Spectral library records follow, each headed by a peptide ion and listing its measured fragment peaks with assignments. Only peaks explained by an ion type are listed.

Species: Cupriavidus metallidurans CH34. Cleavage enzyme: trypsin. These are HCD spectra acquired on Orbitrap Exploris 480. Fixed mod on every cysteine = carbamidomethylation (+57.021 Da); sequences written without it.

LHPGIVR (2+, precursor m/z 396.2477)
110.071 → 100 H immonium
86.097 → 98 L/I immonium
541.347 → 60 y5+
175.119 → 39 y1+
274.187 → 35 y2+
339.704 → 34 y6++
251.149 → 31 b2+
223.156 → 13 a2+
112.087 → 9 R-NH3 immonium
155.082 → 8 PG internal
678.398 → 7 y6+
Confidence: 85%